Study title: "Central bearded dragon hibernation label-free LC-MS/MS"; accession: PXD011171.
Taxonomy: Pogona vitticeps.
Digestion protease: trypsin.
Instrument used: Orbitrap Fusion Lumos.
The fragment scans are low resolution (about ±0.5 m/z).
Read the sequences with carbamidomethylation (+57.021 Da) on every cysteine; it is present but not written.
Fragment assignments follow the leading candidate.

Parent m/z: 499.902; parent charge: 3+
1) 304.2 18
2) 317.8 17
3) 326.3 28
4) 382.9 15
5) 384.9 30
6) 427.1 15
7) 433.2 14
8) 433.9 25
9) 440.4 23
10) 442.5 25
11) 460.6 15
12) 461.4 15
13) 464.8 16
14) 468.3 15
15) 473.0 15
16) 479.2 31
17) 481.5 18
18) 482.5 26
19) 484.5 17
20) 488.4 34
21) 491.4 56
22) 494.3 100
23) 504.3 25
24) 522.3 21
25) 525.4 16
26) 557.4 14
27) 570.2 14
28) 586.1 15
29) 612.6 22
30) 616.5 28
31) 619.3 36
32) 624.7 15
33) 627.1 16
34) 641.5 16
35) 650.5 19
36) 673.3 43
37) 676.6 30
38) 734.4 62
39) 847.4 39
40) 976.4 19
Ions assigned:
304.2: y2
433.2: y3
504.3: y4
619.3: y5
734.4: y6
847.4: y7
976.4: y8
557.4: y9++
522.3: b4
326.3: b5++
382.9: b6++
440.4: b7++
Candidates, best first: {"KQQHELDDAEER": "99%"}
Calculated mass: 1496.6855 Da | Bonds covered: 8 of 11 | Precursor neutral mass: 1496.684 Da | Stretches of unproven order: K1-Q3, E11-R12